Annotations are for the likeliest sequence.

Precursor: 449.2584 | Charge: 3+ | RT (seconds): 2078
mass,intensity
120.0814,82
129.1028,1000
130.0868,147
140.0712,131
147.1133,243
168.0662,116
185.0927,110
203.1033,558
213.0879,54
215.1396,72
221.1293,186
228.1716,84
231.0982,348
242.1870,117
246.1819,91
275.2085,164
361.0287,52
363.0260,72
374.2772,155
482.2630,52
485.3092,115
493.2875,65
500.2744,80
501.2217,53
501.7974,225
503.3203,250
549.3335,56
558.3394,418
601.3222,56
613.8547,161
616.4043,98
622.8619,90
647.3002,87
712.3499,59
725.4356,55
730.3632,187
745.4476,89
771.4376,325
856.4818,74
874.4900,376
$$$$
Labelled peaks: y(1)-H2O 129.1028, y(1)-NH3 130.0868, y(1) 147.1133, a(2) 203.1033, b(2)-H2O 213.0879, int. VK 228.1716, b(2) 231.0982, int. LK 242.1870, y(2) 275.2085, y(3) 374.2772, y(4)-H2O 485.3092, y(8)-NH3²⁺ 493.2875, int. ELKE 500.2744, int. EEIE 501.2217, y(8)²⁺ 501.7974, y(4) 503.3203, y(9)-H2O²⁺ 549.3335, y(9)²⁺ 558.3394, b(5) 601.3222, y(10)-H2O²⁺ 613.8547, y(5) 616.4043, y(10)²⁺ 622.8619, b(6)-H2O 712.3499, b(6) 730.3632, y(6) 745.4476, y(7)-H2O 856.4818, y(7) 874.4900
Best hit: TELKEEIEVKK
Match probability: 0.99
Close rivals: none
Modified residues: none; Chemical formula: C59H104N14O21; Monoisotopic mass: 1344.7500 Da; Error: +2.5 ppm; Cleavages seen: 10 of 10

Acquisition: The sample analysed here came from Homo sapiens. Fragmentation by HCD.